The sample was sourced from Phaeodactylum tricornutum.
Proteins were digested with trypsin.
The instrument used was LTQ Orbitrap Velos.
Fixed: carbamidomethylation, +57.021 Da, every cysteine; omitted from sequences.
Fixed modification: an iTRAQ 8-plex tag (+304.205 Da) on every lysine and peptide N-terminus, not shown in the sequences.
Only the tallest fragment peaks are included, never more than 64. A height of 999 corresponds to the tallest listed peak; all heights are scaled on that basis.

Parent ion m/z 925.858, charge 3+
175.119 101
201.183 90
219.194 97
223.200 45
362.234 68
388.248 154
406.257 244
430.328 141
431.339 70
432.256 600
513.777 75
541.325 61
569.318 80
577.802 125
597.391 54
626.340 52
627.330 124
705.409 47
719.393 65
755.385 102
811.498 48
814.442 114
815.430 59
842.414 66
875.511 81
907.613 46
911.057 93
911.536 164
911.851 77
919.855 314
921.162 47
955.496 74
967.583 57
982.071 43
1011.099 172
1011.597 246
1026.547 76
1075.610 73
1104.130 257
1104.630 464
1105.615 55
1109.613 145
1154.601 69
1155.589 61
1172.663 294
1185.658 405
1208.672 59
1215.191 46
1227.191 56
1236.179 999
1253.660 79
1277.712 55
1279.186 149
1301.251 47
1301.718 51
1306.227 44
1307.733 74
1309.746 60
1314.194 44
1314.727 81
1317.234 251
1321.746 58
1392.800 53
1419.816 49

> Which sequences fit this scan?
TYGESLAQVLALVGVRPVADSLGR
Confidence: confident, 99%

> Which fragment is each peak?
175.119 = y1, 432.256 = y4, 814.442 = y8, 705.409 = y14 2+, 811.498 = y16 2+, 875.511 = y17 2+, 911.057 = y18 2+, 967.583 = y19 2+, 1011.099 = y20 2+, 1075.610 = y21 2+, 1104.130 = y22 2+, 1185.658 = y23 2+, 406.257 = b1, 569.318 = b2, 626.340 = b3, 755.385 = b4, 842.414 = b5, 955.496 = b6, 1026.547 = b7, 1154.601 = b8, 1253.660 = b9, 1172.663 = b20 2+, 1301.251 = b23 2+, 1109.613 = y11-NH3, 1208.672 = y12-NH3, 1321.746 = y13-NH3, 1392.800 = y14-NH3, 541.325 = a2, 919.855 = p-H2O 3+, 1011.597 = y20 2+ isotope, 1104.630 = y22 2+ isotope

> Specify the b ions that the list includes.
b1, b2, b3, b4, b5, b6, b7, b8, b9, b20 and b23.

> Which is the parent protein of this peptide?
magnesium chelatase (CHLH, B5Y3F4), residues 1005 to 1028.

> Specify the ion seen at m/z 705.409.
Identity of m/z 705.409: y14 2+ - the last 14 residues (ALVGVRPVADSLGR), charge 2+.